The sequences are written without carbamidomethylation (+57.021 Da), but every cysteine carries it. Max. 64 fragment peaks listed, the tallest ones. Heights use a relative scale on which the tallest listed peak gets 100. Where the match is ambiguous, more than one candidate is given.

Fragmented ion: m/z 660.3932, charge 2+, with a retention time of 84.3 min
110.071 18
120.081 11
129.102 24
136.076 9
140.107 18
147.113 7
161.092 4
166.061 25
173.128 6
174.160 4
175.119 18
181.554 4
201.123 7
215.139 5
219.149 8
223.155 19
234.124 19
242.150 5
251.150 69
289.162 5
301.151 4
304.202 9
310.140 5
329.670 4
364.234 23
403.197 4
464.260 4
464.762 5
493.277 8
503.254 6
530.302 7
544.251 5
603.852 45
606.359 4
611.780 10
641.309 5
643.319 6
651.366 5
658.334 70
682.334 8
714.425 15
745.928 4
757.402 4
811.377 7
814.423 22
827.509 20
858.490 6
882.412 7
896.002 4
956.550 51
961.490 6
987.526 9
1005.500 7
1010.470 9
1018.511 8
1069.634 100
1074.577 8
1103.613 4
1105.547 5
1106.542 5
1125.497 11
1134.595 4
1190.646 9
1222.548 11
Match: IHLEIK[Propionyl]QLNR (confidence 90%)
Modified residues: propionylation on K6 | Elemental formula: C59H102N18O16 | Monoisotopic mass: 1318.7721 Da | Error: -0.2 ppm | Backbone bonds with an ion: 8 of 9 | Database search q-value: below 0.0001 | Neutral mass: 1318.772 Da | Order not fixed by the main ion series: Q7-L8
Peak assignments: 175.119 (y1), 289.162 (y2), 530.302 (y4), 714.425 (y5), 827.509 (y6), 956.550 (y7), 1069.634 (y8), 603.852 (y9 2+), 251.150 (b2), 364.234 (b3), 493.277 (b4), 606.359 (b5), 223.155 (a2), 242.150 (int(QL)), 110.071 (Imm-H)

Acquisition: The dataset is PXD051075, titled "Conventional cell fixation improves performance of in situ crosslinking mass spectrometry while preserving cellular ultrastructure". Organisms in this study: Escherichia coli and Homo sapiens. Proteins were digested with trypsin. Acquired on Orbitrap Eclipse with HCD.